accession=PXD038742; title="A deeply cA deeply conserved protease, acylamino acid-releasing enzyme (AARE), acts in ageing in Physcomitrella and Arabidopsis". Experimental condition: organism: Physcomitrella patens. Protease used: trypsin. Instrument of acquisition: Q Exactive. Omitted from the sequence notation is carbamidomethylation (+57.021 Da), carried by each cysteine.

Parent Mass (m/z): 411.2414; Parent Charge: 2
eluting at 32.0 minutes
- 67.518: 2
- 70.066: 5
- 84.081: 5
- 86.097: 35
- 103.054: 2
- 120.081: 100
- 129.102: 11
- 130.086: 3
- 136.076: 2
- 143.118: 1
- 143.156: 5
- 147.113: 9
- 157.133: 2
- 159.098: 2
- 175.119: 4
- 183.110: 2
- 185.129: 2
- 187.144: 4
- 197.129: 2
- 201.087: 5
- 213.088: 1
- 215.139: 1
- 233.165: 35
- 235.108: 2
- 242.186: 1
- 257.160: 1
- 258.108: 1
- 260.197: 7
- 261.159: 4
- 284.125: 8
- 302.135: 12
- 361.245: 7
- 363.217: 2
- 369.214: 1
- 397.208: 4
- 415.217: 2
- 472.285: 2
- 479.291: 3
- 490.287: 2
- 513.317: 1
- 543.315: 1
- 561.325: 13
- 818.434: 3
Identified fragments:
84.081,Imm-K-NH3
86.097,Imm-L/I
120.081,Imm-F
129.102,y1-H2O+
130.086,y1-NH3+
147.113,y1+
157.133,int(LA-CO)
185.129,int(LA)
187.144,int(TI-CO)
197.129,int(TI-H2O)
201.087,int(AE)
215.139,int(TI)
233.165,a2+
242.186,y2-H2O+
260.197,y2+
261.159,b2+
284.125,int(AET-H2O)
302.135,int(AET)
361.245,y3+
415.217,int(LAET)
490.287,y4+
543.315,y5-H2O+
561.325,y5+
Leading candidate: FLAETIK (98%)
Mods: none; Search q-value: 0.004; Neutral mass: 820.468 Da; Order taken from the database: F1-L2